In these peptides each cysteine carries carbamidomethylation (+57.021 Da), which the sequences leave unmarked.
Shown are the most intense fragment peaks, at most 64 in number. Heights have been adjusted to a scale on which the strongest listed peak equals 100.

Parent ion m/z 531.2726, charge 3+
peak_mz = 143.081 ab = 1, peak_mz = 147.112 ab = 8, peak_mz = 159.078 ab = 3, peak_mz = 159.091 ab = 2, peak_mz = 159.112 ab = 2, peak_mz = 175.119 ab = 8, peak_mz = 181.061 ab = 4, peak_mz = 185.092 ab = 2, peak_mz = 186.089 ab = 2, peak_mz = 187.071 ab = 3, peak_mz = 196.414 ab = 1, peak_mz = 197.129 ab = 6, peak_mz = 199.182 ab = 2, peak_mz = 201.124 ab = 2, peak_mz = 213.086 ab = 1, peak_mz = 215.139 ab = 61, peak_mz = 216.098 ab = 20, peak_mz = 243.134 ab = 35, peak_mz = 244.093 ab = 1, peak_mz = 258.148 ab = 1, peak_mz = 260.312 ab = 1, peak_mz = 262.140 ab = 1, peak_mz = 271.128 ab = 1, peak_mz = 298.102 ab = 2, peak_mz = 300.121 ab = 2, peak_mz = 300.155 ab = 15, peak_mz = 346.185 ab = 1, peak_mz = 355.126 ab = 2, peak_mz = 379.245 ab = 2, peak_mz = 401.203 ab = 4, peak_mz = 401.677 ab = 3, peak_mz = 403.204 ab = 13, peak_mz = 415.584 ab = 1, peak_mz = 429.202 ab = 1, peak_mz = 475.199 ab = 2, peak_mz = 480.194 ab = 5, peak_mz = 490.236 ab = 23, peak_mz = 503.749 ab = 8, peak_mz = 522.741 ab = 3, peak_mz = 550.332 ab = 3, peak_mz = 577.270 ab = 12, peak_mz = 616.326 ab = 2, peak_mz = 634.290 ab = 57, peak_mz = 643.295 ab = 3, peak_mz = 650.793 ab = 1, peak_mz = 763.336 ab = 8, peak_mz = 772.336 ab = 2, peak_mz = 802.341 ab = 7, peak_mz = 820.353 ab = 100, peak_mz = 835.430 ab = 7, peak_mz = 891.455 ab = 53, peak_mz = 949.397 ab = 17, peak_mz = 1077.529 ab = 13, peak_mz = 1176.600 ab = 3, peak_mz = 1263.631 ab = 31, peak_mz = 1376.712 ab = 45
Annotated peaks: 175.119 [y1], 503.749 [y9²⁺], 1077.529 [y10], 1176.600 [y11], 1263.631 [y12], 1376.712 [y13], 216.098 [b2], 244.093 [int. AN[Deamidated]G]
Match: SQLSVAN[Deamidated]GRESSSIR
ID confidence: 80%
Other possibilities: SQLSVANGR[Deamidated]ESSSIR (confidence 5%); none of these (confidence 15%)
Localization is not certain.
Protein match: 26S proteasome non-ATPase regulatory subunit 5 (CELE_F35G12.12, Q20058)
Position in protein: 157-171
Protein's organism: Caenorhabditis elegans
Measured neutral mass: 1590.796 Da

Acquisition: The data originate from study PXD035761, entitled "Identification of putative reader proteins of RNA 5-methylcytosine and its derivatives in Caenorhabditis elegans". The sample was prepared from Caenorhabditis elegans. Experimental condition: material: whole worm lysate, RNA bait pulldown; time: gravid adult; medium: NGM plates with E. coli HB101. Cleavage enzyme: trypsin. Tandem mass spectra were obtained on Q Exactive. Fragment m/z values are singly charged equivalents where a charge could be assigned, and as recorded otherwise.